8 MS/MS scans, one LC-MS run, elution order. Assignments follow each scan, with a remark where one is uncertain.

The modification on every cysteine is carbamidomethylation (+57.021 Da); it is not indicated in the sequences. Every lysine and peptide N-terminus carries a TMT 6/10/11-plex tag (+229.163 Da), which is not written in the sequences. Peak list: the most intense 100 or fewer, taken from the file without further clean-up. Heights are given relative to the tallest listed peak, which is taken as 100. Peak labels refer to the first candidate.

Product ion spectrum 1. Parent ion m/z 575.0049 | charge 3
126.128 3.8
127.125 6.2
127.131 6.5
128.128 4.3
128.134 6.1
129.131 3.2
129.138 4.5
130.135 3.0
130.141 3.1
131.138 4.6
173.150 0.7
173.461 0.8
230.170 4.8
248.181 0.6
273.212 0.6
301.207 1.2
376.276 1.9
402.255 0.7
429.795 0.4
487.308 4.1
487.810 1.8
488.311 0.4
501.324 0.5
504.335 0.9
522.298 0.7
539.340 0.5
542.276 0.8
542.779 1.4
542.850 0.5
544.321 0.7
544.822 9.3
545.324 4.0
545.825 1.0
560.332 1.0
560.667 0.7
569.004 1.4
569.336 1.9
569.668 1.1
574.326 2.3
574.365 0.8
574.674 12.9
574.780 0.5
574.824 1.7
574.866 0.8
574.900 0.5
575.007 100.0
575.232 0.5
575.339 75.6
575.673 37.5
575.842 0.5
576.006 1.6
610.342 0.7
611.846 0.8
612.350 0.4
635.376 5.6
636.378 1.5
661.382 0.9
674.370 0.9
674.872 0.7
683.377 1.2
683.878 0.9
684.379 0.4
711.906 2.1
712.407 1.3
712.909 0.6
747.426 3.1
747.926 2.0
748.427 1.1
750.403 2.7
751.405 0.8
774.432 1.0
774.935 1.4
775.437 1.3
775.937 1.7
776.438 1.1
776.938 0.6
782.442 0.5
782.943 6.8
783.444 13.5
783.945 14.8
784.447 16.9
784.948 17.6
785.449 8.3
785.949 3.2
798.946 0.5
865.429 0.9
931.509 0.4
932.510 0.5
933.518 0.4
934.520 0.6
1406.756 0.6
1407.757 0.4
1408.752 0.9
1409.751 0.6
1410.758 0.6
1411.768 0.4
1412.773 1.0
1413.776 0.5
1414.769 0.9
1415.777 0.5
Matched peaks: reporter = 126.13, reporter = 127.13, reporter = 127.13, reporter = 128.13, reporter = 128.13, reporter = 129.13, reporter = 129.14, reporter = 130.14, reporter = 130.14, reporter = 131.14, cleaved tag = 230.17, a1 = 273.21, b1 = 301.21, y1 = 376.28, b2 = 402.26, b4++ = 429.80, b5++ = 487.31, b5++ isotope = 487.81, b5++ 2nd isotope = 488.31, b3 = 501.32, y2 = 504.34, b6++ = 544.82, b6++ isotope = 545.32, b6++ 2nd isotope = 545.83, precursor-H2O+++ = 569.00, precursor-NH3+++ = 569.34, precursor-NH3+++ isotope = 569.67, precursor+++ = 575.01, precursor+++ isotope = 575.34, precursor+++ 2nd isotope = 575.67, precursor+++ 3rd isotope = 576.01, b7++ = 610.34, y6++ = 611.85, y6++ isotope = 612.35, y3 = 635.38, y3 isotope = 636.38, y7++ = 661.38, b8++ = 674.37, b8++ isotope = 674.87, y8++ = 711.91, y8++ isotope = 712.41, y8++ 2nd isotope = 712.91, y4 = 750.40, y4 isotope = 751.41, y5 = 865.43
Peptide call: ATVKDDMQK
Certainty: high
Alternatives: n/a
Modified residues: only the fixed ones; Error: -1.5 ppm; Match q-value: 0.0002; Species: Homo sapiens

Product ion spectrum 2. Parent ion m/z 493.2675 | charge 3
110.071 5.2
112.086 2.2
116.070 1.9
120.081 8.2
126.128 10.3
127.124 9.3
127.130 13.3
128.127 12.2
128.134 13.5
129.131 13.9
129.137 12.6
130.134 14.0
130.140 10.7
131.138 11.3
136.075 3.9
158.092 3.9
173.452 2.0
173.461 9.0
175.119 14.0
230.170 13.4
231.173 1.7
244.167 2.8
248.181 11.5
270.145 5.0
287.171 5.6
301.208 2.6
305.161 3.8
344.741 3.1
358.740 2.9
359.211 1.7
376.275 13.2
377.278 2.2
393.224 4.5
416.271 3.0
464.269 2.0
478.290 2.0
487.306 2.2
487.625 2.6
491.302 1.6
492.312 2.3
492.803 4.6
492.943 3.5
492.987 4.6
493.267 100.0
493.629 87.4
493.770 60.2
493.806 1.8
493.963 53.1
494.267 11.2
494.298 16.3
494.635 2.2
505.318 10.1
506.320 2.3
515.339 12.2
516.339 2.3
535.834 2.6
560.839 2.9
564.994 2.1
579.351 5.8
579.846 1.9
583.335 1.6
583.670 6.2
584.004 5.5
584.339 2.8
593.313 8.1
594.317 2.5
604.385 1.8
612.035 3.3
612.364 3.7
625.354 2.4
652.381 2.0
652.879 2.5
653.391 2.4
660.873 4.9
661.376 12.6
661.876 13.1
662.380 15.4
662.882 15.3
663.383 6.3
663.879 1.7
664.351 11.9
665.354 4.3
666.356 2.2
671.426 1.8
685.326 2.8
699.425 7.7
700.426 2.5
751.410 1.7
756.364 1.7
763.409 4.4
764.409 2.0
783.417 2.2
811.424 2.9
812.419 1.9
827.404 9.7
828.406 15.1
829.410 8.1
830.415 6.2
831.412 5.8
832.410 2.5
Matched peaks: -
Peptide call: no peptide assigned

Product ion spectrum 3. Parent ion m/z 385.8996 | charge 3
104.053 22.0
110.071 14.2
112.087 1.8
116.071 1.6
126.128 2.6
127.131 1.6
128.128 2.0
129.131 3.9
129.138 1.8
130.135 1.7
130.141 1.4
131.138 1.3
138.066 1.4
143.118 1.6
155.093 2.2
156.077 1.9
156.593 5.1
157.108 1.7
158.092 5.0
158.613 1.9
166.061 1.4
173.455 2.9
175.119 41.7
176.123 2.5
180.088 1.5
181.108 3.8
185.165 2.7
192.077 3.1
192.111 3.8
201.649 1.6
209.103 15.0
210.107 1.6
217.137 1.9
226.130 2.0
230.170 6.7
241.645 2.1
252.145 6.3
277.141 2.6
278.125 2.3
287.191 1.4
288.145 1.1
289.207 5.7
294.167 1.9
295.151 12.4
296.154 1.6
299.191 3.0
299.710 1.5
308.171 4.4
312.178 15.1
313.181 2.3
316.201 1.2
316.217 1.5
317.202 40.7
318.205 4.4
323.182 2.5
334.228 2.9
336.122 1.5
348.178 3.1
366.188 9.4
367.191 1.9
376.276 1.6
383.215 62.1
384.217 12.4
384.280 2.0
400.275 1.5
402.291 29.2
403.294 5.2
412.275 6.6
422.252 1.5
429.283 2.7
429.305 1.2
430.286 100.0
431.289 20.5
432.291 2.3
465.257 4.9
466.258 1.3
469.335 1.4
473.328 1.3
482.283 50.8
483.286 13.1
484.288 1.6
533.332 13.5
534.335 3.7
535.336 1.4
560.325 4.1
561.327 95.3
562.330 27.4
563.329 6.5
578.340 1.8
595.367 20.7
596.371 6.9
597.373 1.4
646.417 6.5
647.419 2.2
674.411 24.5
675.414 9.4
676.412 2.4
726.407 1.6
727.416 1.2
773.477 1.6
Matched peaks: M immonium = 104.05, H immonium = 110.07, R-NH3 immonium = 112.09, reporter = 126.13, reporter = 127.13, reporter = 128.13, reporter = 129.13, reporter = 129.14, reporter = 130.14, reporter = 130.14, reporter = 131.14, y2++ = 156.59, y1-H2O = 157.11, y1-NH3 = 158.09, y1 = 175.12, y1 isotope = 176.12, int AH-CO = 181.11, y3++ = 192.11, int AH = 209.10, int AH isotope = 210.11, cleaved tag = 230.17, y4++ = 241.65, a1 = 289.21, y2-H2O = 294.17, y2-NH3 = 295.15, y2-NH3 isotope = 296.15, int VAH = 308.17, y2 = 312.18, y2 isotope = 313.18, b1 = 317.20, b1 isotope = 318.21, y3-NH3 = 366.19, y3-NH3 isotope = 367.19, y3 = 383.22, y3 isotope = 384.22, a2 = 402.29, a2 isotope = 403.29, b2-H2O = 412.28, b2 = 430.29, b2 isotope = 431.29, b2 2nd isotope = 432.29, y4-NH3 = 465.26, y4-NH3 isotope = 466.26, y4 = 482.28, y4 isotope = 483.29, y4 2nd isotope = 484.29, a3 = 533.33, a3 isotope = 534.34, a3 2nd isotope = 535.34, b3 = 561.33, b3 isotope = 562.33, b3 2nd isotope = 563.33, y5-NH3 = 578.34, y5 = 595.37, y5 isotope = 596.37, y5 2nd isotope = 597.37, a4 = 646.42, a4 isotope = 647.42, b4 = 674.41, b4 isotope = 675.41, b4 2nd isotope = 676.41, y6 = 726.41, y6 isotope = 727.42, b5 = 773.48
Peptide call: SIMLVAHR
Certainty: high
Alternatives: n/a
Modified residues: only the fixed ones; Error: -2.3 ppm; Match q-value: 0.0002; Species: Homo sapiens

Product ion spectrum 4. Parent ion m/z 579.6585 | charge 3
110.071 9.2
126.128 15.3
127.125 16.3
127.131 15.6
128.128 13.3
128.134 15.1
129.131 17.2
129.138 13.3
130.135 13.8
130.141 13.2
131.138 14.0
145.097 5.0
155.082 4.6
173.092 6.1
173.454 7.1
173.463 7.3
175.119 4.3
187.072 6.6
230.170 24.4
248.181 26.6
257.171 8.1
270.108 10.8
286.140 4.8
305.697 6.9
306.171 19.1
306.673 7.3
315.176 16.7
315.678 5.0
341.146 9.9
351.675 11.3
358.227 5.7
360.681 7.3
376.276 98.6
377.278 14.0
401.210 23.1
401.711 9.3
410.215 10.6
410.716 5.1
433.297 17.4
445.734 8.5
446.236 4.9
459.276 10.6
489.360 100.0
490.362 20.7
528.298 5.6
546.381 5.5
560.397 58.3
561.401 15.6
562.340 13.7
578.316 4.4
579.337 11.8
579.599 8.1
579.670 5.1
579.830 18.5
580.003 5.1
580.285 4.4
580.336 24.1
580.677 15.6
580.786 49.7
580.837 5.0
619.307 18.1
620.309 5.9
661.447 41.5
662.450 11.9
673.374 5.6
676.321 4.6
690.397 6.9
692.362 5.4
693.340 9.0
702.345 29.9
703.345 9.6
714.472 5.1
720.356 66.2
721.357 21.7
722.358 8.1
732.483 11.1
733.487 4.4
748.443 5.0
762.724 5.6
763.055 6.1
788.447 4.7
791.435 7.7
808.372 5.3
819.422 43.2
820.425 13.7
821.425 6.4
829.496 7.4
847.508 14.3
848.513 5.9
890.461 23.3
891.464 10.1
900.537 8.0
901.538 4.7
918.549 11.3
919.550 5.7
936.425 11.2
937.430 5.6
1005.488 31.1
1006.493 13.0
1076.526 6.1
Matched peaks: reporter = 126.13, reporter = 127.13, reporter = 127.13, reporter = 128.13, reporter = 128.13, reporter = 129.13, reporter = 129.14, reporter = 130.14, reporter = 130.14, reporter = 131.14, int AT-CO = 145.10, int AT-H2O = 155.08, int AT = 173.09, int AD = 187.07, cleaved tag = 230.17, int VAD = 286.14, b1 = 358.23, y1 = 376.28, y1 isotope = 377.28, b2 = 459.28, y2 = 489.36, y2 isotope = 490.36, y3 = 560.40, y3 isotope = 561.40, b3 = 619.31, b3 isotope = 620.31, y4 = 661.45, y4 isotope = 662.45, a4 = 692.36, b4-H2O = 702.35, b4-H2O isotope = 703.35, y5-H2O = 714.47, b4 = 720.36, b4 isotope = 721.36, b4 2nd isotope = 722.36, y5 = 732.48, y5 isotope = 733.49, b5 = 819.42, b5 isotope = 820.43, b5 2nd isotope = 821.43, y6-H2O = 829.50, y6 = 847.51, y6 isotope = 848.51, b6 = 890.46, b6 isotope = 891.46, y7-H2O = 900.54, y7-H2O isotope = 901.54, y7 = 918.55, y7 isotope = 919.55, b7 = 1005.49, b7 isotope = 1006.49, b8 = 1076.53
Peptide call: QTCTVADATAIK
Certainty: high
Alternatives: n/a
Modified residues: only the fixed ones; Error: -0.4 ppm; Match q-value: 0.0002; Species: Homo sapiens

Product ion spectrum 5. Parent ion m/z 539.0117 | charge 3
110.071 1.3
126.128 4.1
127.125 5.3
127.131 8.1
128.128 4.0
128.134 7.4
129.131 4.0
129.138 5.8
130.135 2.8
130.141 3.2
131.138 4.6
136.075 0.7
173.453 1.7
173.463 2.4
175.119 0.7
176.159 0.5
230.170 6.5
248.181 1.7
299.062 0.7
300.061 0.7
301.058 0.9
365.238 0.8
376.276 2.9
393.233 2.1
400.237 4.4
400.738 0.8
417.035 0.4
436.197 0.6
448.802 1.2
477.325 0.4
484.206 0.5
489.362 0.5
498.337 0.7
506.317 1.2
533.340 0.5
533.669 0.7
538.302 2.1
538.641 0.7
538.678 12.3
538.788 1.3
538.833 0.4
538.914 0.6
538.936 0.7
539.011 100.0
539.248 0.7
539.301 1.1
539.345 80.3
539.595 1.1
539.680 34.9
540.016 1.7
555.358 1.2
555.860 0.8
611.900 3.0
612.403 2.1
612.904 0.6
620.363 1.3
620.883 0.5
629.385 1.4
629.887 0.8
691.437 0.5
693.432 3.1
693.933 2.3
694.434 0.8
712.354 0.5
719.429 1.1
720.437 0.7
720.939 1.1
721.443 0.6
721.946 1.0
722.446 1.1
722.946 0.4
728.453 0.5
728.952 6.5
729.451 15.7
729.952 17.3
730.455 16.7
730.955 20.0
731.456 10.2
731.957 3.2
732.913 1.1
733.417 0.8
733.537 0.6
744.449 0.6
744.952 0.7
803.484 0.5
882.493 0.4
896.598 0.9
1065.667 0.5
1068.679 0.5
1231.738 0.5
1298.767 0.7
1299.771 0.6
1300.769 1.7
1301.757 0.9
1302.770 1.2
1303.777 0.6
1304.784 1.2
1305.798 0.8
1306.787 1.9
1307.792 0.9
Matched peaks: reporter = 126.13, reporter = 127.13, reporter = 127.13, reporter = 128.13, reporter = 128.13, reporter = 129.13, reporter = 129.14, reporter = 130.14, reporter = 130.14, reporter = 131.14, Y immonium = 136.08, cleaved tag = 230.17, a1 = 365.24, y1 = 376.28, b1 = 393.23, y3++ = 448.80, y4++ = 498.34, b2 = 506.32, precursor-NH3+++ = 533.34, precursor-NH3+++ isotope = 533.67, precursor+++ = 539.01, precursor+++ isotope = 539.35, precursor+++ 2nd isotope = 539.68, precursor+++ 3rd isotope = 540.02, y5++ = 555.36, y5++ isotope = 555.86, y6++ = 611.90, y6++ isotope = 612.40, y6++ 2nd isotope = 612.90, b3 = 620.36, a4 = 691.44, b4 = 719.43, b4 isotope = 720.44, b4 2nd isotope = 721.44, y2 = 733.54, b5 = 882.49, y3 = 896.60
Peptide call: YLNVYKK
Certainty: fairly high
Alternatives: n/a
Modified residues: only the fixed ones; Error: +1.2 ppm; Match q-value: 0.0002; Species: Homo sapiens

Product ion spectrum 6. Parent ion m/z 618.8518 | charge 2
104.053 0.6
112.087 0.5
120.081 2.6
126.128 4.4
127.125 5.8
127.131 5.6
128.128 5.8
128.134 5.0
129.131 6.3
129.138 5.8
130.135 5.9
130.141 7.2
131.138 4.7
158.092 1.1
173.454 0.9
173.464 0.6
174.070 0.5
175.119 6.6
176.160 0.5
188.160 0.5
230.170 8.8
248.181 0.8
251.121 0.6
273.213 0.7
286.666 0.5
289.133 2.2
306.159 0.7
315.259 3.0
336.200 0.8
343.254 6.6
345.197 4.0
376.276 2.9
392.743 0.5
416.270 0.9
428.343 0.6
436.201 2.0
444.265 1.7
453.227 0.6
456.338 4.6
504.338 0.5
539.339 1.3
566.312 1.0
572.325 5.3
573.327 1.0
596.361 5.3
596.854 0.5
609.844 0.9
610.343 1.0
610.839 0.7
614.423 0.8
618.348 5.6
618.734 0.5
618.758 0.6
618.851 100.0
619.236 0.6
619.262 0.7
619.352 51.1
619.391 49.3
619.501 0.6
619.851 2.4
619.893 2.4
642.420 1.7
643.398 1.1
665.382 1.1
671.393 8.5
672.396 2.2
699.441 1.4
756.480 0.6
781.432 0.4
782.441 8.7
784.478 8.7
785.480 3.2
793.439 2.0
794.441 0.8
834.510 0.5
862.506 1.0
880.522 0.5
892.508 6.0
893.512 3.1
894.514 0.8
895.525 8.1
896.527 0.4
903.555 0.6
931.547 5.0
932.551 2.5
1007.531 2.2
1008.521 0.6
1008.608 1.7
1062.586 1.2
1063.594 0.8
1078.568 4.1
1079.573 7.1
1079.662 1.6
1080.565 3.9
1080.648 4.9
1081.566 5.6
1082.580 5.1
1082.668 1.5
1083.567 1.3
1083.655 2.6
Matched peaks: M immonium = 104.05, R-NH3 immonium = 112.09, F immonium = 120.08, reporter = 126.13, reporter = 127.13, reporter = 127.13, reporter = 128.13, reporter = 128.13, reporter = 129.13, reporter = 129.14, reporter = 130.14, reporter = 130.14, reporter = 131.14, y1-NH3 = 158.09, y1 = 175.12, cleaved tag = 230.17, y2-NH3 = 289.13, y2 = 306.16, b1 = 345.20, a2 = 416.27, y3-NH3 = 436.20, b2 = 444.27, y3 = 453.23, y4 = 566.31, b3 = 572.33, b3 isotope = 573.33, precursor-H2O++ = 609.84, precursor-NH3++ = 610.34, precursor-NH3++ isotope = 610.84, precursor++ = 618.85, precursor++ isotope = 619.35, precursor++ 2nd isotope = 619.85, a4 = 643.40, y5 = 665.38, b4 = 671.39, b4 isotope = 672.40, a5 = 756.48, b5 = 784.48, b5 isotope = 785.48, y6 = 793.44, y6 isotope = 794.44, y7 = 892.51, y7 isotope = 893.51, y7 2nd isotope = 894.51, a6 = 903.56, b6 = 931.55, b6 isotope = 932.55, b7 = 1062.59, b7 isotope = 1063.59
Peptide call: DVQVLFMR
Certainty: high
Alternatives: n/a
Modified residues: only the fixed ones; Error: -0.7 ppm; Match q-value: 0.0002; Species: Homo sapiens

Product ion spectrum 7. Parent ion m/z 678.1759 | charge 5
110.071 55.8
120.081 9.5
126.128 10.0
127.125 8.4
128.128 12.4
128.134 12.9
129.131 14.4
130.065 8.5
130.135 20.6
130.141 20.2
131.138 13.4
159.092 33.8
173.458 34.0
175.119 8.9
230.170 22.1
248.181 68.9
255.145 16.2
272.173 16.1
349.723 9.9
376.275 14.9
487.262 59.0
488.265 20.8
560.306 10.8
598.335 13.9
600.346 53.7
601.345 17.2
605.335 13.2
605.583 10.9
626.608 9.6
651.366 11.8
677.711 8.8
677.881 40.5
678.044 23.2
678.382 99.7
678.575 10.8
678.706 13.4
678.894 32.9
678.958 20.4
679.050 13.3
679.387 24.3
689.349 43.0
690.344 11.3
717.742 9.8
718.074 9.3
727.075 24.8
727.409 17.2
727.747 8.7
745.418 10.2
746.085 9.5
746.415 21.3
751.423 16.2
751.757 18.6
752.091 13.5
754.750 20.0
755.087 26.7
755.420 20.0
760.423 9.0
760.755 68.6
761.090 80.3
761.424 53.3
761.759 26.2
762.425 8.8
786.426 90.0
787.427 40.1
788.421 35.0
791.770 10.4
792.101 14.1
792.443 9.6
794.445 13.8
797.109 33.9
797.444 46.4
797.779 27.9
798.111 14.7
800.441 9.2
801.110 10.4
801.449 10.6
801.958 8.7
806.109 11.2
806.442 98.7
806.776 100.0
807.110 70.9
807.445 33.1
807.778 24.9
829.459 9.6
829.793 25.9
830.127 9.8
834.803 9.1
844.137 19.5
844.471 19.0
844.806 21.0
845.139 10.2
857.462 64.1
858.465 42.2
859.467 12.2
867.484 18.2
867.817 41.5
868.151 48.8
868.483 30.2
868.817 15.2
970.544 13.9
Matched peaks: -
Peptide call: unknown

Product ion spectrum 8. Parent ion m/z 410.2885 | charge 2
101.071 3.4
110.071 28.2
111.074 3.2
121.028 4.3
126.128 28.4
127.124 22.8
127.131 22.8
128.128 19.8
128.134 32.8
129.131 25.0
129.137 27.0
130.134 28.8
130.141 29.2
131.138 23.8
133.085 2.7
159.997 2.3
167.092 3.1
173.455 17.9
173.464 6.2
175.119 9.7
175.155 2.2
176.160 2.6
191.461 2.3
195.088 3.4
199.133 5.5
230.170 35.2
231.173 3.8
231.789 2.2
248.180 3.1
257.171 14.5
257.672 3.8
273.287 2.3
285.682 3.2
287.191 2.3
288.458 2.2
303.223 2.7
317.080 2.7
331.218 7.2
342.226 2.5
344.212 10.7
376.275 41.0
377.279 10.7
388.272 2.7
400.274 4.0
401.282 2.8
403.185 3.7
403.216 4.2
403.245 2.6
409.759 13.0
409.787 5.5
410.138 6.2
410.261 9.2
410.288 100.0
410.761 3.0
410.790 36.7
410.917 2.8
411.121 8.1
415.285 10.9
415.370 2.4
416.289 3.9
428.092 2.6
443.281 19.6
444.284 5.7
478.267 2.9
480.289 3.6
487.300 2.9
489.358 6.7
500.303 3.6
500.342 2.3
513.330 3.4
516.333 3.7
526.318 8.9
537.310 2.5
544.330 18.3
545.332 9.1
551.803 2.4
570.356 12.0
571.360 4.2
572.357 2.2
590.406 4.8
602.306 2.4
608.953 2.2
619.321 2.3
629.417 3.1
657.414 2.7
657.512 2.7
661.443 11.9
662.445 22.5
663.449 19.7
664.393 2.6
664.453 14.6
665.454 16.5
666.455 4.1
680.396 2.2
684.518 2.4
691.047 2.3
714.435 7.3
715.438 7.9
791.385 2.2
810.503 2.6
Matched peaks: -
Peptide call: no confident match

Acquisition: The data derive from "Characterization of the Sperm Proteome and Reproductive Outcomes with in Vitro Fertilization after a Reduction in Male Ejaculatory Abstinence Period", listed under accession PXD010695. Origin (species): Homo sapiens. Recorded for this sample: material: sperm from semen; clinical group: normal. Protein cleavage by trypsin. Recorded with HCD fragmentation (instrument: Orbitrap Fusion).